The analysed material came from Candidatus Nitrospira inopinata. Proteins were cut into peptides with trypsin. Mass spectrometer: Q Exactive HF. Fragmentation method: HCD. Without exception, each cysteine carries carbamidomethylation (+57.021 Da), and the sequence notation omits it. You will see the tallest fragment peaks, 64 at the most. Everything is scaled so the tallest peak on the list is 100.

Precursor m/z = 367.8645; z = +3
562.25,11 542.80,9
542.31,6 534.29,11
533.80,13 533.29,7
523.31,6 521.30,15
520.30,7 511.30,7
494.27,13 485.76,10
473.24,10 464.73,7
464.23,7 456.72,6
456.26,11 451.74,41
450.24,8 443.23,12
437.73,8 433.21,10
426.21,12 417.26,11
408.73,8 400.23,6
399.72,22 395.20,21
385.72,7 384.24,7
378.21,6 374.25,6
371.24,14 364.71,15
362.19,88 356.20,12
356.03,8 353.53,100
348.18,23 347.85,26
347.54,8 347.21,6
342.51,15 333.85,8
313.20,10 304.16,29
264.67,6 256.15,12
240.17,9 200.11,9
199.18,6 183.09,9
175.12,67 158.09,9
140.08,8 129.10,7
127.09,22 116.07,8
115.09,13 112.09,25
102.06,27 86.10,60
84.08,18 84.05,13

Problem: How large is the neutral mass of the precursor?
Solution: Mass (neutral) 1100.572 Da, computed as (m/z − 1.00728) × 3.

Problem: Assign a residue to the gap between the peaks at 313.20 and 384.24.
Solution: Here the gap is 71.04, a match for alanine (A) with its residue mass of 71.04.

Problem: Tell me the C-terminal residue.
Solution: Arginine, i.e. R.

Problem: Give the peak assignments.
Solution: 175.12 -> y1, 304.16 -> y2, 433.21 -> y3, 562.25 -> y4, 395.20 -> y6^2+, 451.74 -> y7^2+, 200.11 -> b1, 313.20 -> b2, 384.24 -> b3, 399.72 -> b6^2+, 158.09 -> y1-NH3, 523.31 -> b4-NH3, 362.19 -> prec-NH3^3+, 84.05 -> E-H2O immonium, 86.10 -> L/I immonium, 102.06 -> E immonium, 112.09 -> R-NH3 immonium

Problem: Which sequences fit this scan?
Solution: [+43.0058]-RIAREEER
Certainty: 0.90

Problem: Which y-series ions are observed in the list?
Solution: y1, y2, y3, y4, y6 and y7.

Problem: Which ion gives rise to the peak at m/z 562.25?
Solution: m/z 562.25, ion y4, the last 4 residues (EEER), charge 1+.

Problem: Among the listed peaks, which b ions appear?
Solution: b1, b2, b3 and b6.